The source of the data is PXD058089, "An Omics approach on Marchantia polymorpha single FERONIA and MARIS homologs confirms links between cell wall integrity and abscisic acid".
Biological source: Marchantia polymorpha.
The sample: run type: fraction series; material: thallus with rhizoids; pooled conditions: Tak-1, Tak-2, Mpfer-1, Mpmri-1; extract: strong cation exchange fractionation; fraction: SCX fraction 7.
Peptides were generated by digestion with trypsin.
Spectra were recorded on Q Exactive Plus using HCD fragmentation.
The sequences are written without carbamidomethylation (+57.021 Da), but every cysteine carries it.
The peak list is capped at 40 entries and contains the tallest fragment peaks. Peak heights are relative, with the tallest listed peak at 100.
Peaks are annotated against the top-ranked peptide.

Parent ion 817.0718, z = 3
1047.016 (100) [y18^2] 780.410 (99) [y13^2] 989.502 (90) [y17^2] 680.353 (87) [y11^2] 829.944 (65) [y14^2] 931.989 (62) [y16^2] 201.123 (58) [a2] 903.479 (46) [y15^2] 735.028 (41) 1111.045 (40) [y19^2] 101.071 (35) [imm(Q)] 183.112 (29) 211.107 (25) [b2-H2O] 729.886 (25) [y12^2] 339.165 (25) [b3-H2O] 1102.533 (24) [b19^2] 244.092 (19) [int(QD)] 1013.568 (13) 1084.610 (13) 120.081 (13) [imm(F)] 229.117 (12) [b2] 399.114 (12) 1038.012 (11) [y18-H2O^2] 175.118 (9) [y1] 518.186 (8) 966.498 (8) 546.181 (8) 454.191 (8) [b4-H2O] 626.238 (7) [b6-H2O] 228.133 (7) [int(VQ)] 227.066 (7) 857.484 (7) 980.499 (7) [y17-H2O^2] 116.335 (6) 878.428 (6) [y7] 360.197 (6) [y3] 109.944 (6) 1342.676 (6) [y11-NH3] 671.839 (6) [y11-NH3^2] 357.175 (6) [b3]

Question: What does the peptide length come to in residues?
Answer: Residue count: 21.

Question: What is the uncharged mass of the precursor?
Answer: In daltons, 2448.194, from (m/z − 1.00728) × 3.

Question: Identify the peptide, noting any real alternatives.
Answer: EVQDN(deam)GFVTVPLRDEFLENAR
Confidence: 0.99

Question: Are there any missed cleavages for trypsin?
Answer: n = 1; after R13.

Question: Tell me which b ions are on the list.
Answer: b2, b3 and b19.

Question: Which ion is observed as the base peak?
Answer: m/z 1047.016 is due to y18^2, that is, the last 18 residues (DNGFVTVPLRDEFLENAR), charge 2+.

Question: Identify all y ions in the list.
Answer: y1, y3, y7, y11, y12, y13, y14, y15, y16, y17, y18 and y19.